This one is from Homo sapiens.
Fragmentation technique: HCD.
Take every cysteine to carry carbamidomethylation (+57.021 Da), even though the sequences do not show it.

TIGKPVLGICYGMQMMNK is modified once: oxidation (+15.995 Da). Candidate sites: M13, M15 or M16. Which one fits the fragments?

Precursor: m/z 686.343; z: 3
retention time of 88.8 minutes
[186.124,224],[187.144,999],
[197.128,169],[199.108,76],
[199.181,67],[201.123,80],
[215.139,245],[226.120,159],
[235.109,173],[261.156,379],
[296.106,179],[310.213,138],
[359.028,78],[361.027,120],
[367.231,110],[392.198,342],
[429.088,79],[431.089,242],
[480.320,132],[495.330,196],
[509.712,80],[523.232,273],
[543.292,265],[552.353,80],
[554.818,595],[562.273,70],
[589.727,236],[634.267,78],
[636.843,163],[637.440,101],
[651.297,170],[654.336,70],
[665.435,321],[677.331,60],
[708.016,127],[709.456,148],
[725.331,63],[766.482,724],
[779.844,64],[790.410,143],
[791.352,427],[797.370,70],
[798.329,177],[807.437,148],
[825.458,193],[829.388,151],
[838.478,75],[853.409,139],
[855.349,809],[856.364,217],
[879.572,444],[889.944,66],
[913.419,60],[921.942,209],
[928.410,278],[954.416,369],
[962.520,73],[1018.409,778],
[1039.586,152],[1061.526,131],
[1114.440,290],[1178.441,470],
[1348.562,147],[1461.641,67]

The location is M13: TIGKPVLGICYGM[Oxidation]QMMNK. The assignment to M13 agrees with y4+ at 523.232 and y5+ at 651.297, while the assignment to M15 does not. Checked against y3+ at 392.198, y4+ at 523.232 and y5+ at 651.297: M13 fits, no fit for M16.

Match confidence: almost certain, 99%
Fragment assignments:
internal GK 186.124
a2+ 187.144
b2-H2O+ 197.128
b2+ 215.139
y2+ 261.156
internal PVL 310.213
y3+ 392.198
internal PVLGI 480.320
y8++ 509.712
y4+ 523.232
y9++ 589.727
y5-NH3+ 634.267
y5+ 651.297
b7+ 709.456
b8+ 766.482
y7-CH4SO+ 791.352
y6+ 798.329
y14++ 829.388
y7+ 855.349
b9+ 879.572
b16-H2O++ 889.944
y16-NH3++ 913.419
y16++ 921.942
y8-CH4SO+ 954.416
y8+ 1018.409
b10+ 1039.586
y9+ 1178.441
y11+ 1348.562
y12+ 1461.641